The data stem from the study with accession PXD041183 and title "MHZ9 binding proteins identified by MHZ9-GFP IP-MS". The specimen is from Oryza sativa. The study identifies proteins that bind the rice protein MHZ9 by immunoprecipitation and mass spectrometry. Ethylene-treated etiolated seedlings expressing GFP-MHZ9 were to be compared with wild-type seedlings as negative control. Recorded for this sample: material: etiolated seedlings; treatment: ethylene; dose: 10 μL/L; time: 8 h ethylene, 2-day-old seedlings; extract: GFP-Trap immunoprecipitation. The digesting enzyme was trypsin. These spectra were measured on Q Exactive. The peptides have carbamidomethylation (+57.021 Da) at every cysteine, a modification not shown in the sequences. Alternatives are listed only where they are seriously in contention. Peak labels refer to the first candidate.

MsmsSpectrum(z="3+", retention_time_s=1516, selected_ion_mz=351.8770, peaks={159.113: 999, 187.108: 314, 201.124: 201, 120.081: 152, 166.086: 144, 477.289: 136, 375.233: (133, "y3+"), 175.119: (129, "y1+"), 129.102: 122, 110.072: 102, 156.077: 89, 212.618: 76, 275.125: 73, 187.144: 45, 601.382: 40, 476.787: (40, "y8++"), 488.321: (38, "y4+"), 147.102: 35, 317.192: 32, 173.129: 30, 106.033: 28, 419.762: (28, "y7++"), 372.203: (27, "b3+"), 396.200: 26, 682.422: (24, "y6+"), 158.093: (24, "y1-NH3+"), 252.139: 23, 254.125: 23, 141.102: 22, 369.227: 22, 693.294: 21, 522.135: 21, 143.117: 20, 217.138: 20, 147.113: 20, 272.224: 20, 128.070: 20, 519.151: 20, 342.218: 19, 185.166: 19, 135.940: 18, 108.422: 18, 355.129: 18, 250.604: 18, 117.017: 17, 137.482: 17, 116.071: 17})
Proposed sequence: TNRPPLSLR
Confidence: highly likely
Modified residues: none
Formula: C45H80N16O13
Error: +0.1 ppm
Share of listed intensity explained: 13%
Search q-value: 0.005
Neutral mass: 1052.609 Da
Stretches of unproven order: S7-L8